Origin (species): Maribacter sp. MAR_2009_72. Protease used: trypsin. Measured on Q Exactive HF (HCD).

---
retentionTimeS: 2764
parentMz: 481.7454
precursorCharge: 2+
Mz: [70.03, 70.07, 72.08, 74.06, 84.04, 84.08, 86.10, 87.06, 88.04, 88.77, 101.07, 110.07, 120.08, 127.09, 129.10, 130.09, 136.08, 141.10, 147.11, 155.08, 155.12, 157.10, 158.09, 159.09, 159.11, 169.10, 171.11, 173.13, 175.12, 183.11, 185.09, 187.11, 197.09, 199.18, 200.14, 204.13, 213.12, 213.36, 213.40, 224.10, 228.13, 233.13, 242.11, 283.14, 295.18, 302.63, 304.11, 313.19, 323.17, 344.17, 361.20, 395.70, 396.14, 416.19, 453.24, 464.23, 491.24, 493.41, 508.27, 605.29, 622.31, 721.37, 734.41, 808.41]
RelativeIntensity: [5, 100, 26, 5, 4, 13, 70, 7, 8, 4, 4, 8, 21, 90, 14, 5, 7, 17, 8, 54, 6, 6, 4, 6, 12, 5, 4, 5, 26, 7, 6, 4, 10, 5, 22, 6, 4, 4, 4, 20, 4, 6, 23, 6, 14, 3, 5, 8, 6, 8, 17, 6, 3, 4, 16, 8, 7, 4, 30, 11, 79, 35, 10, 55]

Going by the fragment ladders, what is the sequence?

Neutral precursor mass: 961.476 Da, from m/z 481.7454 at charge 2+.

y series, reading in from the C-terminus, initial value water plus a proton (19.018):
y1 175.12: +156.10 = R
y2 361.20: +186.08 = W
y3 508.27: +147.07 = F
y4 622.31: +114.04 = N
y5 721.37: +99.06 = V
y6 808.41: +87.04 = S
From the end of the y ladder to the whole peptide (MH+): 154.07 = perhaps G + P (order unknown)

The b series is read from the N-terminus and starts from a proton (1.007):
b2 155.08: +154.07 = perhaps G + P (order unknown)
b3 242.11: +87.03 = S

Sequence with mass gaps: (154.07 Da)SVNFWR.

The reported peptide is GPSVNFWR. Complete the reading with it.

- GP: calculated 154.074, observed 154.07
Its calculated mass is 961.477 Da, and the precursor gives 961.476.

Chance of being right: 0.99
What each peak is: 70.07 is immonium P; 72.08 is immonium V; 87.06 is immonium N; 120.08 is immonium F; 127.09 is a2; 155.08 is b2; 157.10 is internal PS-CO; 158.09 is y1-NH3; 159.09 is immonium W; 159.11 is internal SV-CO; 169.10 is internal SV-H2O; 175.12 is y1; 185.09 is internal PS; 187.11 is internal SV; 224.10 is b3-H2O; 242.11 is b3; 323.17 is b4-H2O; 344.17 is y2-NH3; 361.20 is y2; 395.70 is y6-H2O^2; 453.24 is y7^2; 491.24 is y3-NH3; 508.27 is y3; 605.29 is y4-NH3; 622.31 is y4; 721.37 is y5; 808.41 is y6